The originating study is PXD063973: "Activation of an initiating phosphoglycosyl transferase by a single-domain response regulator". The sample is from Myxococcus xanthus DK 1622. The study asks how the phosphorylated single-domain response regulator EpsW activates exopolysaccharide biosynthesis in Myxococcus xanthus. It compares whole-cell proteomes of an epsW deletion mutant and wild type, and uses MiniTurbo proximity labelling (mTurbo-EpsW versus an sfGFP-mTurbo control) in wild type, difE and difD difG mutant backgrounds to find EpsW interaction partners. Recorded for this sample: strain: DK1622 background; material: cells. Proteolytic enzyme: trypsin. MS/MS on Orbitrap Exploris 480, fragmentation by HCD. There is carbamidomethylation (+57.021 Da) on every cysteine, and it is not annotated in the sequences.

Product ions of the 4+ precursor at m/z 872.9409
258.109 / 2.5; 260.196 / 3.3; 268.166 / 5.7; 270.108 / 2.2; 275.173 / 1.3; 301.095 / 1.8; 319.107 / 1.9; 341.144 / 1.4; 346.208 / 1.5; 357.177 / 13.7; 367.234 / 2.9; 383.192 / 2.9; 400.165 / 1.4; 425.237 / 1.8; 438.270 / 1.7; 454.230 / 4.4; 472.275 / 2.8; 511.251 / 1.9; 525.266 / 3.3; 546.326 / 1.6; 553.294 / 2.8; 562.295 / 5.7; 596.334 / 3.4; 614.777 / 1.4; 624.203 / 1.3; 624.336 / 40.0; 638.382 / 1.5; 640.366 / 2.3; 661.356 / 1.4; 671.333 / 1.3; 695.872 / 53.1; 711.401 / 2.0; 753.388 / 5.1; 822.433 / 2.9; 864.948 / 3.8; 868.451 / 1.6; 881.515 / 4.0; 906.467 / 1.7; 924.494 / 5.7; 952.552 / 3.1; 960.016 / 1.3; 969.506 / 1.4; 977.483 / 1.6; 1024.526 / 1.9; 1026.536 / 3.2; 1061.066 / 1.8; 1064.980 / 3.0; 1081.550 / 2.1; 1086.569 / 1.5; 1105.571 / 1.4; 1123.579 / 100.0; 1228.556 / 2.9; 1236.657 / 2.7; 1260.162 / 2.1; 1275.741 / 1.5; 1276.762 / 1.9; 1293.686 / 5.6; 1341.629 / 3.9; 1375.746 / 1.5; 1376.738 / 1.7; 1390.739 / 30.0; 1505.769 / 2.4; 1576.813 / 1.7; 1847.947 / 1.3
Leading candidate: CASVAAMAHAPFIGNAAPEVFGEESFLKLPDLK selected as M+1, probability 35%; or CASVAAMAHAPFIGN[Deamidated]AAPEVFGEESFLKLPDLK, probability 20%
The extra dalton could be deamidation or an isotope peak.
Measured neutral mass: 3487.734 Da (M+1 peak)
Peaks accounted for (first sequence): y2 260.196, y4 472.275, y12 1375.746, y16^2 924.494, y17^2 960.016, b3 319.107, y13-NH3 1505.769, y13-NH3^2 753.388, y30-NH3^2 1576.813, b3-H2O 301.095, b4-H2O 400.165, y12 13C 1376.738